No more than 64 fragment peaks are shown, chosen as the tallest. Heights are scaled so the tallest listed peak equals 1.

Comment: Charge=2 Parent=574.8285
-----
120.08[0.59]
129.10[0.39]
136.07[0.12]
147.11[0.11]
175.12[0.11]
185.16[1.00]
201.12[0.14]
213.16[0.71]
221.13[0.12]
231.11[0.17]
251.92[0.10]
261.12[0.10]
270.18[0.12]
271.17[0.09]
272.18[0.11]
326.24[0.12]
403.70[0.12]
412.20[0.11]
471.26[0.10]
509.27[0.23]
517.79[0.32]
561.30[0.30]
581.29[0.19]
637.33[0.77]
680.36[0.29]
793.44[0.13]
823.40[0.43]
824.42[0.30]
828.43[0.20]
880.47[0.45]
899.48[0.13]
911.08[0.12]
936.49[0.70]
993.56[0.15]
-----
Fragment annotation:
mz,ion
147.11,y1 +K
509.27,y5
637.33,y7 +GA
823.40,y8 +W
412.20,y8²⁺
936.49,y9 +L
213.16,b2 +LV
326.24,b3 +L
129.10,y1-H2O
403.70,y8-NH3²⁺
185.16,a2
120.08,immonium F
Matches:
- LVLWGAFGTGK - 0.98
Theoretical neutral mass: 1147.6390 Da | Precursor mass error: +3.0 ppm | Bonds covered: 5 of 10 | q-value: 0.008 | Species: Caenorhabditis elegans | Order not fixed by the main ion series: L1-V2, G5-A6, F7-G10

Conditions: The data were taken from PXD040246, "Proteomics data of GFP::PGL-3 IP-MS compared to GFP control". Organism(s): Caenorhabditis elegans. Embryo extracts incubated with GFP-Trap beads, washed, boiled in SDS buffer, SDS-PAGE and in-gel digestion; nanoLC (C18, 73-min gradient) on Orbitrap Exploris 480 with FAIMS Pro (CV -45/-65), DDA, label-free quantification. Conditions of this sample: material: embryos; treatment: heat stress (26 °C); extract: GFP-Trap immunoprecipitation. The peptides result from digestion with trypsin. MS2 spectra: HCD, acquired on Orbitrap Exploris 480.